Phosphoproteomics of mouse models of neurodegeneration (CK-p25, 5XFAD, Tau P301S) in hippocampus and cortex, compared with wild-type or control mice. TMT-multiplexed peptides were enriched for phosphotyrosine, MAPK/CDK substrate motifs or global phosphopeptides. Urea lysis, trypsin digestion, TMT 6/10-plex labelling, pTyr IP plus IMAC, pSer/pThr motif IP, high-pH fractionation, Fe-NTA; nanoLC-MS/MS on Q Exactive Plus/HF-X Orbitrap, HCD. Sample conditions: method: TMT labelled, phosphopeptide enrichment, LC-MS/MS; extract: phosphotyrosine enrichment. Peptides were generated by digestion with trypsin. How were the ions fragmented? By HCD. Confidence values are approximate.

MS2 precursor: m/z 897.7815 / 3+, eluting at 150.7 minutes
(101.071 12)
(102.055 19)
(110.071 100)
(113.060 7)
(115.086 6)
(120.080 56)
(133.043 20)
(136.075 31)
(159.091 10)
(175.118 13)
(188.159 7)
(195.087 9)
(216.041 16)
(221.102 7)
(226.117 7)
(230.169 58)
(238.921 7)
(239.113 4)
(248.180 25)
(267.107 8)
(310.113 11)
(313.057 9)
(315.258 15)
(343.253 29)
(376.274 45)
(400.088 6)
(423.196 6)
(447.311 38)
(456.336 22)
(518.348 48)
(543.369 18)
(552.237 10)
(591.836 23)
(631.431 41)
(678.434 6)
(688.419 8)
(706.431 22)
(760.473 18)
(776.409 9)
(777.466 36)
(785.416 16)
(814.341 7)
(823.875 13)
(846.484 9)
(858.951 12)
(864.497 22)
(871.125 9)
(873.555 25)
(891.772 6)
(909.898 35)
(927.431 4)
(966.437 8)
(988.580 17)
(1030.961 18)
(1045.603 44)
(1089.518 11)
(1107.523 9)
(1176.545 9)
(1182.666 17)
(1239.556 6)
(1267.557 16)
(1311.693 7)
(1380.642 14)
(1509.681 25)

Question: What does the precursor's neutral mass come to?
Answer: 2690.323 Da, found by subtracting 1.00728 from the m/z and multiplying the difference by 3.

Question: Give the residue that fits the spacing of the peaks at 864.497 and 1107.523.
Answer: The spacing of 243.026 matches tyrosine (Y) with phosphorylation, whose residue mass is 243.030.

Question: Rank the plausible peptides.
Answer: [+229.1629]-LLSYASY[+79.9663]C[+57.0215]IEHGDLELAAK[+229.1629]
Confidence: firm, 99%

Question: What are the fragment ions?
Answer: {"110.071": "imm H", "230.169": "cleaved tag", "518.348": "y3", "376.274": "y1", "1045.603": "y8", "631.431": "y4", "447.311": "y2", "777.466": "b5", "909.898": "b13^2", "136.075": "imm Y", "343.253": "b1", "1509.681": "b10", "873.555": "y6", "591.836": "y9^2", "456.336": "b2", "864.497": "b6", "706.431": "b4", "133.043": "imm C(cam)", "102.055": "imm E", "1030.961": "b15^2", "543.369": "b3", "760.473": "y5", "1182.666": "y9", "988.580": "y7", "1267.557": "b8", "216.041": "imm Y(ph)", "315.258": "a1", "1380.642": "b9", "823.875": "b11^2", "1089.518": "b7-18", "310.113": "int HGD", "846.484": "b6-18", "1107.523": "b7", "195.087": "int HG", "966.437": "b14^2", "688.419": "b4-18", "267.107": "int EH", "1311.693": "y10", "678.434": "a4", "423.196": "int HGDL", "1239.556": "a8", "239.113": "int EH-28"}

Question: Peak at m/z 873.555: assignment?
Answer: Ion: y6. m/z: 873.555. Corresponds to the last 6 residues (LELAAK), charge 1+.